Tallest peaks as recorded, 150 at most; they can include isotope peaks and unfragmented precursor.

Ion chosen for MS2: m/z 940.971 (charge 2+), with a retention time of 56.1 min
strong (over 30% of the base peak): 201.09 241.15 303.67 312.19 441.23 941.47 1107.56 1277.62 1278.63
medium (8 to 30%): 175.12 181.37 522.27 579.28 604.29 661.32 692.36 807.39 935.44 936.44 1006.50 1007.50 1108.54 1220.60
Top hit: (fo)-VIAEYGLTAQDLGFAER
Certainty: fairly high
Molecular formula: C84H129N21O28; Matched intensity: 81%; Backbone bonds with an ion: 13 of 16; Precursor neutral mass: 1879.927 Da; Order not fixed by the main ion series: V1-I2, F14-E16
Marked peaks:
175.12 → y(1)
201.09 → internal AE
241.15 → b(2)
312.19 → b(3)
441.23 → b(4)
522.27 → y(4)
579.28 → y(5)
604.29 → b(5)
661.32 → b(6)
692.36 → y(6)
807.39 → y(7)
935.44 → y(8)
936.44 → y(8)+i
1006.50 → y(9)
1007.50 → y(9)+i
1107.56 → y(10)
1220.60 → y(11)
1277.62 → y(12)
1278.63 → y(12)+i

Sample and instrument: Sample species: Burkholderia sp. H5.7(2011). Sample details: strain: SRS-46; genome: SAMN08567954; material: cells; treatment: untreated (no uranium); dose: 0 µM uranium; time: 1 day; medium: 4 M medium with 0.04% yeast extract. Proteins were subjected to digestion with trypsin. Instrument | Q Exactive.